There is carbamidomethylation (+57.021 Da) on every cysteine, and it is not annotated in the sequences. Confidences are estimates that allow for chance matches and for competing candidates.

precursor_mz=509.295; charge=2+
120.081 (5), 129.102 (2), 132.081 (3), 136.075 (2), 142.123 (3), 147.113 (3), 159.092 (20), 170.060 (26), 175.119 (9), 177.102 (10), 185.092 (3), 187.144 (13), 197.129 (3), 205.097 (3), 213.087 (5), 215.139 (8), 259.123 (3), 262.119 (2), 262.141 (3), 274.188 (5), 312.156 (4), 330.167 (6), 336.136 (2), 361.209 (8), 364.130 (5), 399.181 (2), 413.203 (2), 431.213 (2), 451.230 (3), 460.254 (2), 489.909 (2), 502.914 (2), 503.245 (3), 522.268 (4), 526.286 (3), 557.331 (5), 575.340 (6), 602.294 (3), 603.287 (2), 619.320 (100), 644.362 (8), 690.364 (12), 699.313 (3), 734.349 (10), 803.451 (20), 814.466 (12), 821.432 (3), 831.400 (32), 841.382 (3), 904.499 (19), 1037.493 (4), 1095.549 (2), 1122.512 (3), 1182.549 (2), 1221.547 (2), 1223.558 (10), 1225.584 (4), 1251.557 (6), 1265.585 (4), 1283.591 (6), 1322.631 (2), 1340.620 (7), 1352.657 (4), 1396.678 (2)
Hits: {"ITLDTIVDK": "99%"}
Chemical formula: C45H80N10O16; Calculated mass: 1016.5754 Da; Bonds covered: 7 of 8; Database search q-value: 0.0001; Measured neutral mass: 1016.575 Da; Residues whose order the peaks leave open: T5-I6
Peaks accounted for: y1+ at 147.11 | y2+ at 262.14 | y3+ at 361.21 | y5+ at 575.34 | y6+ at 690.36 | y7+ at 803.45 | y8+ at 904.50 | b2+ at 215.14 | y1-H2O+ at 129.10 | y5-H2O+ at 557.33 | b2-H2O+ at 197.13 | b5-H2O+ at 526.29 | a2+ at 187.14 | internal TLD-H2O at 312.16 | internal TLD at 330.17 | internal TLDT at 431.21
Probable co-eluting peptide: WPDPAFER, charge 2, m/z 509.24; its peaks: y1+ at 175.12 | y3+ at 451.23 | y4+ at 522.27 | y5+ at 619.32 | y6+ at 734.35 | y7+ at 831.40

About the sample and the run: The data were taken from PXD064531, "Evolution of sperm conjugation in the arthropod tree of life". Sample conditions: organism: Cuerna striata; material: spermatostyles (pooled from several males); extract: SDS-PAGE gel slice, in-gel tryptic digest; fraction: gel slice 2. The peptides come from proteins digested with trypsin. Instrument = Orbitrap Fusion Lumos.